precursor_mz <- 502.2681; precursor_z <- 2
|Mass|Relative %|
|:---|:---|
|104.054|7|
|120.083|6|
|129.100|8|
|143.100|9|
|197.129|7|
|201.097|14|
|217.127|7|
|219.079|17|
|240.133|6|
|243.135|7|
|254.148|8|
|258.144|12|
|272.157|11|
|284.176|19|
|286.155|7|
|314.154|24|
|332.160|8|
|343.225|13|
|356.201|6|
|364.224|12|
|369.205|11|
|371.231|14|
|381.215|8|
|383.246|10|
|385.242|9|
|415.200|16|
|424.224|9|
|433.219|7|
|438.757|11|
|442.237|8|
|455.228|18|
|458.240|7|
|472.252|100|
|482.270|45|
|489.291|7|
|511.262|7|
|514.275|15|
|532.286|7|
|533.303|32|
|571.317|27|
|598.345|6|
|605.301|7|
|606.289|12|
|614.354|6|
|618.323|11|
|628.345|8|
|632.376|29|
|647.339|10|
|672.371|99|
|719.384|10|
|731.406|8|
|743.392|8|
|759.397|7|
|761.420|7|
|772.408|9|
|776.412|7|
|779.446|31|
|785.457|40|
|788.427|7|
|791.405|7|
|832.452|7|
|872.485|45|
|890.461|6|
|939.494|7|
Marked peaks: 472.252 is y4, 571.317 is y5, 672.371 is y6, 785.457 is y7, 872.485 is y8, 219.079 is b2, 332.160 is b3, 433.219 is b4, 532.286 is b5, 286.155 is y2-H2O, 455.228 is y4-NH3, 314.154 is b3-H2O, 415.200 is b4-H2O, 514.275 is b5-H2O, 197.129 is int VP, 104.054 is imm. M
Assignment: MSITVPAER
Confidence in the match: near certain
PTMs: none
Calculated mass: 1002.5168 Da
Backbone bonds with an ion: 5 of 8
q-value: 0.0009
Residues whose order the peaks leave open: P6-R9

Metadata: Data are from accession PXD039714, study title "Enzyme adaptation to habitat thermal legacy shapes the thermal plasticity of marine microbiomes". Sediment microbial proteins extracted, stacking SDS-PAGE gel, in-gel trypsin digestion, C18 StageTip desalting, nanoLC C18 (75 µm x 15 cm) on TripleTOF 5600, searched against site metagenomes. Sample details: organism: marine sediment microbial community; material: marine sediment proteome. The digest was prepared with trypsin. Spectra from TripleTOF 5600.